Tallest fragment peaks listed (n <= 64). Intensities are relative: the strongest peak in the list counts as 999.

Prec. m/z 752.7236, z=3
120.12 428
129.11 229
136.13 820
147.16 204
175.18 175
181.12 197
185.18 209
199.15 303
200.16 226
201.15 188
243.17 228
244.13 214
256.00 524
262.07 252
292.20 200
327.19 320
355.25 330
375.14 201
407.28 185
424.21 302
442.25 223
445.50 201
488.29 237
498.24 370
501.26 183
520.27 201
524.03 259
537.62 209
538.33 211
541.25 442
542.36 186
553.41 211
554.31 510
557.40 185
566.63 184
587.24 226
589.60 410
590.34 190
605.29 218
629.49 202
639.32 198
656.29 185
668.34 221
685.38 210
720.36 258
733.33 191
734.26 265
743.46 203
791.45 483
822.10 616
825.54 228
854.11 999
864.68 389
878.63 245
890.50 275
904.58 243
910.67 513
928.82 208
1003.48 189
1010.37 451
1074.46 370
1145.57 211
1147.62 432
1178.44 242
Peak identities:
* 120.12 = immonium F
* 136.13 = immonium Y
* 147.16 = y1
* 199.15 = b2
* 243.17 = y2-NH3
* 256.00 = b3
* 355.25 = b4
* 407.28 = y3
* 424.21 = b5-H2O or b8 2+
* 442.25 = b5
* 520.27 = y4
* 587.24 = b6-H2O
* 605.29 = b6
* 720.36 = y6
* 733.33 = b7 or b13 2+
* 791.45 = y7
* 904.58 = y8
* 1010.37 = b9
* 1147.62 = y10
Hits:
1. (+26.02)-DGGVSYQNYVNELASLLFLK - 0.85
2. something else - 0.15
Calculated mass: 2255.1474 Da
Mass error: +0.7 ppm
Backbone bonds with an ion: 13 of 19
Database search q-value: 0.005

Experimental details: Experimental condition: organism: Salmonella enterica serovar Typhimurium; material: cells; medium: M9CA medium with glucose. Enzyme: trypsin. Measured on Orbitrap Fusion Lumos. Expect fragment mass errors of up to 0.5 m/z.